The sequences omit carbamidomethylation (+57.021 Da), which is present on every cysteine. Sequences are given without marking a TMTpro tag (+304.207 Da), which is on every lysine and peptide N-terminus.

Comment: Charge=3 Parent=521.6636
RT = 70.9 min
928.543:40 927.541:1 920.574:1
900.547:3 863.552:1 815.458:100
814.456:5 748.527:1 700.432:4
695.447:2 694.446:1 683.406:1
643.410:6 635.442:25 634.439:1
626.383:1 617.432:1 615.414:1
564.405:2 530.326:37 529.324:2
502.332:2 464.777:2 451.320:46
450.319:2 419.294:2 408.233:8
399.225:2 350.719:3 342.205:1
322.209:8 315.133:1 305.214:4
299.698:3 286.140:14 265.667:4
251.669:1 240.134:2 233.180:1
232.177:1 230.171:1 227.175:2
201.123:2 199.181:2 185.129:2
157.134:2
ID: PQLGDLLAK
P(correct): 0.98
Elemental formula: C59[13C]14H125N13[15N]4O19
Monoisotopic mass: 1561.9689 Da
Precursor mass error: +0.1 ppm
Intensity explained: 84%
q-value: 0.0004
Source protein: Arf-GAP with SH3 domain, ANK repeat and PH domain-containing protein 1 (Asap1, Q9QWY8)
Neutral mass: 1561.969 Da
Order not fixed by the main ion series: P1-Q2, L7-A8
Interpreted peaks: 451.320 -> y_1, 635.442 -> y_3, 748.527 -> y_4, 863.552 -> y_5, 920.574 -> y_6, 530.326 -> b_2, 643.410 -> b_3, 700.432 -> b_4, 815.458 -> b_5, 928.543 -> b_6, 617.432 -> y_3-18, 626.383 -> b_3-17, 683.406 -> b_4-17, 502.332 -> a_2, 615.414 -> a_3, 900.547 -> a_6, 157.134 -> LA-28 internal, 185.129 -> LA internal, 199.181 -> LL-28 internal, 227.175 -> LL internal, 286.140 -> LGD internal, 342.205 -> DLL internal, 399.225 -> LGDL internal, 305.214 -> tag ion

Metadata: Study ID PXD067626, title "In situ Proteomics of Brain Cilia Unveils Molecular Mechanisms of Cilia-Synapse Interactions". The sample derives from Mus musculus. Sample details: extract: streptavidin-enriched biotinylated proteins; fraction: fraction 9. The proteins had been digested by trypsin. Fragmentation was carried out by HCD.